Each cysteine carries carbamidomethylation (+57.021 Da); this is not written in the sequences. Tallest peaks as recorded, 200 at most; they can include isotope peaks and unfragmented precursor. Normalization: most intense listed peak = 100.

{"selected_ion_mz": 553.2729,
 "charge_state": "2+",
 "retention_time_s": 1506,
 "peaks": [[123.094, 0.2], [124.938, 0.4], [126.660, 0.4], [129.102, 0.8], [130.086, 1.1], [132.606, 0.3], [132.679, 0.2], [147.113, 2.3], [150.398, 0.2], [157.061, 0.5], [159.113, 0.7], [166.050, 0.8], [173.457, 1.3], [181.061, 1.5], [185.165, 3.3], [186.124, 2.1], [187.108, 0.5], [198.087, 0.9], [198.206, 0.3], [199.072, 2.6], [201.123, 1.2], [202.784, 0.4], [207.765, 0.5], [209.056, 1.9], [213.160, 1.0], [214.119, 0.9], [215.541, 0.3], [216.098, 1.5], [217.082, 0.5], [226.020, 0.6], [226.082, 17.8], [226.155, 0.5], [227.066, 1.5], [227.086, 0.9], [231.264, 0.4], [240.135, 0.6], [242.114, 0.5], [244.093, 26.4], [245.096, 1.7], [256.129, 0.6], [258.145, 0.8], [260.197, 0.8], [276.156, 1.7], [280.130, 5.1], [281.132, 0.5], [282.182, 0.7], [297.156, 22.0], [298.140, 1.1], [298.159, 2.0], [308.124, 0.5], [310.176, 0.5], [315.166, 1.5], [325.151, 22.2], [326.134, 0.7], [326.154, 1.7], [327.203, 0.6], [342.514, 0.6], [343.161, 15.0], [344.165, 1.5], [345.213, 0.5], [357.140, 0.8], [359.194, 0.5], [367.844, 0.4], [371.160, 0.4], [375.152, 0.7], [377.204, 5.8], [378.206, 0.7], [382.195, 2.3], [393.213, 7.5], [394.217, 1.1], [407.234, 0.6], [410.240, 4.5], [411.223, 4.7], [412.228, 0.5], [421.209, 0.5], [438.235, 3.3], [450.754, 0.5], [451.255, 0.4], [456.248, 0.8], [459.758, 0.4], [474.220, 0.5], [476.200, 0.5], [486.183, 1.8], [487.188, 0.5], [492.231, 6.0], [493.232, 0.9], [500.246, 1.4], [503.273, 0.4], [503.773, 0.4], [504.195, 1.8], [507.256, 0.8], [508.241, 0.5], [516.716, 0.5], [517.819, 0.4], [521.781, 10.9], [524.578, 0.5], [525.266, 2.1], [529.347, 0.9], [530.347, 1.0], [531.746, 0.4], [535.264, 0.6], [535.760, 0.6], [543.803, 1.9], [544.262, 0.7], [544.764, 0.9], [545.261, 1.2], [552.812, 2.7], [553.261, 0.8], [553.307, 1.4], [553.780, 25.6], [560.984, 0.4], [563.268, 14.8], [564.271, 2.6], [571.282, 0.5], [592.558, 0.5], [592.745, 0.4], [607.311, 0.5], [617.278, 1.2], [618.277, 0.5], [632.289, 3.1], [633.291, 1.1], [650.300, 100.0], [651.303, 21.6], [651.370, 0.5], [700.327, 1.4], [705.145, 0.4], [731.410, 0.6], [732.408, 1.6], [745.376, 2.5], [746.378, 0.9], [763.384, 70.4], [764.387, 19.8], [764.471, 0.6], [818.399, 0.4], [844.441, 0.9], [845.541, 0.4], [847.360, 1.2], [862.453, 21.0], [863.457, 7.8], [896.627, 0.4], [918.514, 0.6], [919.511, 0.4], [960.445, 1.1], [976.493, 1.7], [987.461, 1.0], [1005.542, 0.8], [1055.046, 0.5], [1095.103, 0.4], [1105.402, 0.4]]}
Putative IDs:
#1 ENVISADTEK: near certain, 99%
PTMs: none
Molecular formula: C45H76N12O20
Error: +1.2 ppm
Bonds covered: 9 of 9
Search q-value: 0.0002
Peak identities:
147.113	y1
276.156	y2
377.204	y3
492.231	y4
563.268	y5
650.300	y6
763.384	y7
382.195	y7++
862.453	y8
976.493	y9
244.093	b2
343.161	b3
456.248	b4
129.102	y1-H2O
130.086	y1-NH3
258.145	y2-H2O
359.194	y3-H2O
474.220	y4-H2O
545.261	y5-H2O
632.289	y6-H2O
745.376	y7-H2O
844.441	y8-H2O
226.082	b2-H2O
227.066	b2-NH3
325.151	b3-H2O
326.134	b3-NH3
438.235	b4-H2O
525.266	b5-H2O
216.098	a2
315.166	a3
544.262	precursor-H2O++
544.764	precursor-NH3++
185.165	int(VI-CO)
186.124	int(NV-CO)
199.072	int(DT-H2O)
201.123	int(IS)
213.160	int(VI)
214.119	int(NV)
217.082	int(DT)
327.203	int(NVI)
375.152	int(SADT)
227.086	b2-H2O isotope
245.096	b2 isotope
326.154	b3-H2O isotope
344.165	b3 isotope
378.206	y3 isotope
493.232	y4 isotope
564.271	y5 isotope
633.291	y6-H2O isotope
651.303	y6 isotope
746.378	y7-H2O isotope
764.387	y7 isotope
863.457	y8 isotope

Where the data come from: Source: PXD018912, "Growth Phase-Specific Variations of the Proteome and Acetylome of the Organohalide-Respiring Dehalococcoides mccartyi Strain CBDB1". Origin (species): Dehalococcoides mccartyi CBDB1. Sample conditions: strain: CBDB1; material: cells; medium: carbonate-buffered synthetic medium with acetate, hydrogen and 1,2,3-trichlorobenzene. Digestion protease: trypsin.